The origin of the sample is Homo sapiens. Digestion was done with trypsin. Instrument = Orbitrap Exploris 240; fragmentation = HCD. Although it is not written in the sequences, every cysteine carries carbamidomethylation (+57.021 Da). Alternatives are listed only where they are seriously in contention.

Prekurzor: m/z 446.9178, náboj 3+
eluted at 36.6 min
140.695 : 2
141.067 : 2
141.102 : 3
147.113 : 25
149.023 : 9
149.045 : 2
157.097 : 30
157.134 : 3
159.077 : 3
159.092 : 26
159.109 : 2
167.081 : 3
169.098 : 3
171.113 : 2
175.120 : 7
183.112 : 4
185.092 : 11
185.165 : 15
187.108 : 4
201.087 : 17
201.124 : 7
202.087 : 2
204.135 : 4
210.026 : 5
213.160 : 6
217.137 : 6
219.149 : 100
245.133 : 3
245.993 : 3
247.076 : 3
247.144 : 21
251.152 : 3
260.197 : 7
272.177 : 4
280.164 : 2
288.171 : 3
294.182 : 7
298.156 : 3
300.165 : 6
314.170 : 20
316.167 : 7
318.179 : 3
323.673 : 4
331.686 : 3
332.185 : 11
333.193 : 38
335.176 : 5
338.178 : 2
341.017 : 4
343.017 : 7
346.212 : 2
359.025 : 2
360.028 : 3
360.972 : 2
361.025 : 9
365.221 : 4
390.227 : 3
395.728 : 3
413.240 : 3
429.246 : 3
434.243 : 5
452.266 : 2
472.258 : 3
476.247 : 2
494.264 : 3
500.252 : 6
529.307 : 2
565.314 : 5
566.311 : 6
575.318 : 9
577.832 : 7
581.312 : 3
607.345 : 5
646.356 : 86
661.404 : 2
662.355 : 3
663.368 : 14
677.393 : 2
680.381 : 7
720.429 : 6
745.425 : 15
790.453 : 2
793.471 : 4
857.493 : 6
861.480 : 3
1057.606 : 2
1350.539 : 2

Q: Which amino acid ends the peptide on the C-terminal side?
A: Lysine (K).

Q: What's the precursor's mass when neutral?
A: It comes to 1337.732 Da, via (m/z − 1.00728) × 3.

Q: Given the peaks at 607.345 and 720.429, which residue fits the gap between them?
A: gap=113.084; residue=leucine or isoleucine (L/I); residue mass=113.084

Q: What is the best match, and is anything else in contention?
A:
1. SPPSLHLLEAFK [0.99]

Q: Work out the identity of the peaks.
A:
| m/z | ion |
|---|---|
| 157.097 | a2 |
| 147.113 | y1 |
| 185.092 | b2 |
| 577.832 | y10++ |
| 294.182 | y2 |
| 720.429 | y6 |
| 857.493 | y7 |
| 607.345 | y5 |
| 365.221 | y3 |
| 183.112 | y3++ |
| 494.264 | y4 |
| 429.246 | y7++ |
| 167.081 | b2-H2O |
| 1057.606 | y9 |
| 476.247 | y4-H2O |
| 529.307 | y9++ |

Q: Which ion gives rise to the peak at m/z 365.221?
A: Ion: y3. m/z: 365.221. Corresponds to the last 3 residues (AFK), charge 1+.

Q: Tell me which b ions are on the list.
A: b2.

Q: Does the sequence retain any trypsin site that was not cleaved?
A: Zero missed sites.

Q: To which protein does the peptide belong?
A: Centriole and centriolar satellite protein OFD1 (OFD1, O75665), residues 669 to 680.